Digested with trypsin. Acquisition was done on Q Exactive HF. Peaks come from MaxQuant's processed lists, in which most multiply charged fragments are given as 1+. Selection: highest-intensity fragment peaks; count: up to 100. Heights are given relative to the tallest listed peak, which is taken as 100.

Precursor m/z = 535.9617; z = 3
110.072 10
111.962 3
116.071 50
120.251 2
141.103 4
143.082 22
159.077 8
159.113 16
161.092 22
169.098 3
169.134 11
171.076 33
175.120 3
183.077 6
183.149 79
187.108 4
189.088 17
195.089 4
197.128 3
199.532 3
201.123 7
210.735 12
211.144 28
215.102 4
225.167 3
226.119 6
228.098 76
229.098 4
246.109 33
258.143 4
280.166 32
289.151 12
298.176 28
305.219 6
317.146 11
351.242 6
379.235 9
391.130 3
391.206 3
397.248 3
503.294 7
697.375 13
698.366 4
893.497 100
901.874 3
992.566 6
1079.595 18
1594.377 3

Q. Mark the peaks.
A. y1 +R (175.120), y5 (503.294), y7 +GH (697.375), y9 +PV (893.497), y10 +V (992.566), y11 +S (1079.595), b2 +ST (189.088), b3 +G (246.109), b4 +A (317.146), b2-18 (171.076), b3-18 (228.098), a2 (161.092), a4 (289.151), AP-28 internal (141.103), TG internal (159.077), SV-28 internal (159.113), AP internal (169.098), VP-28 internal (169.134), PI-28 internal (183.149), SV internal (187.108), GH internal (195.089), VP internal (197.128), IS internal (201.123), PI internal (211.144), GAP internal (226.119), PIS-18 internal (280.166), PIS internal (298.176), PVGH internal (391.206), PISV internal (397.248), immonium H (110.072)

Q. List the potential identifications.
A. {"STGAPISVPVGHGTLGR": 0.99}

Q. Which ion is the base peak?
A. m/z 893.497 corresponds to y9, i.e. the last 9 residues (PVGHGTLGR), charge 1+.

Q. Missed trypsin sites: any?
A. None.

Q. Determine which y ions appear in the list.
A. y1, y5, y7, y9, y10 and y11.

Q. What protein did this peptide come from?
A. ATP synthase subunit beta (atpD, Q0K5M7), residues 77 to 93.